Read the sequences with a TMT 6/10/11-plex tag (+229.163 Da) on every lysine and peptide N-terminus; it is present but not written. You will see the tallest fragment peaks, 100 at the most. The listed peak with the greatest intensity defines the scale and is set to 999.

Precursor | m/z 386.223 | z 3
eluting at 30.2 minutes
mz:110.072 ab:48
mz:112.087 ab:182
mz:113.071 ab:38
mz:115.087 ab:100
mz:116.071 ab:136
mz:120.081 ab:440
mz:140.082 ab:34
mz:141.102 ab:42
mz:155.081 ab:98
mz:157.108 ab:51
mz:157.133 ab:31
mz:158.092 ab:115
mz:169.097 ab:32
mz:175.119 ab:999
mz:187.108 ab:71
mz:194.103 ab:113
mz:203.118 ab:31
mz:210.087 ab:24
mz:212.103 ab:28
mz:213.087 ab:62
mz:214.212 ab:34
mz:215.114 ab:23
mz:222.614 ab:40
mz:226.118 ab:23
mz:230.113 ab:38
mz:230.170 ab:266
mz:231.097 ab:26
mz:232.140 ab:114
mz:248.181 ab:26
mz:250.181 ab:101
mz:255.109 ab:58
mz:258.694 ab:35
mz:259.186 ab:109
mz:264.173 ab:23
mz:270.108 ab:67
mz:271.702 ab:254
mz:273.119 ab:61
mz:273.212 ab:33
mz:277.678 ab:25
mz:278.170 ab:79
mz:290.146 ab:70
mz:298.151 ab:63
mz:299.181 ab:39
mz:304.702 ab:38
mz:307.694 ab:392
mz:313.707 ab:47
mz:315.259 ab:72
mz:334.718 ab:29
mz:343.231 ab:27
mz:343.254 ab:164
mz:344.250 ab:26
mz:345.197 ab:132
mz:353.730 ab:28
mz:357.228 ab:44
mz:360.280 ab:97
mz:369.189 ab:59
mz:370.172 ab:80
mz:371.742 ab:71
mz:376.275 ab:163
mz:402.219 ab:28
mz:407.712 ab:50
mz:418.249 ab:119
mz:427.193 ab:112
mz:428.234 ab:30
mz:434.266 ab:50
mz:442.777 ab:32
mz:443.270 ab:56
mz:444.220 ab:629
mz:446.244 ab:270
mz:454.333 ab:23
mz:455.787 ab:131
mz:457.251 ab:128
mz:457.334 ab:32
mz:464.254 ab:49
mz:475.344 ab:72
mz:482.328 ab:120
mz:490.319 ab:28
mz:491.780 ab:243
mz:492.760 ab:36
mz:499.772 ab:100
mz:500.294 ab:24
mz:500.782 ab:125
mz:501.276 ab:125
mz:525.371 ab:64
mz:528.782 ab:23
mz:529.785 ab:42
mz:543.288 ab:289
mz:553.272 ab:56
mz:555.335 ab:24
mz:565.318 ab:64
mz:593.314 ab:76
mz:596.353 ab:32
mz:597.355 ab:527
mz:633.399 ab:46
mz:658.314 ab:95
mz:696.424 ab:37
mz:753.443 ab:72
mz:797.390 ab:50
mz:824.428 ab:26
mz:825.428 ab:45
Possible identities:
  IRDVGPDR (prob. 99%)
Calculated monoisotopic mass: 1155.6563 Da; Intensity explained: 54%; Cleavages seen: 7 of 7
Annotated peaks:
175.12 → y1
290.15 → y2
194.10 → y3++
444.22 → y4
222.61 → y4++
543.29 → y5
658.31 → y6
407.71 → y7++
343.25 → b1
250.18 → b2++
307.69 → b3++
357.23 → b4++
434.27 → b6++
491.78 → b7++
157.11 → y1-H2O
158.09 → y1-NH3
273.12 → y2-NH3
369.19 → y3-H2O
370.17 → y3-NH3
427.19 → y4-NH3
797.39 → y7-NH3
482.33 → b2-NH3
597.36 → b3-NH3
299.18 → b3-NH3++
696.42 → b4-NH3
753.44 → b5-NH3
315.26 → a1
155.08 → internal-GP
213.09 → internal-PD
270.11 → internal-GPD
112.09 → imm R-NH3
230.17 → tag ion

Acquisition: Derived from Equus caballus. Conditions of this sample: strain: Warmblood; material: gluteus medius muscle; mixed groups: myofibrillar myopathy and control horses in one TMT10 set; extract: RIPA buffer protein extract, tryptic peptides. The enzyme used for digestion was trypsin. The measurements were made on Q Exactive HF.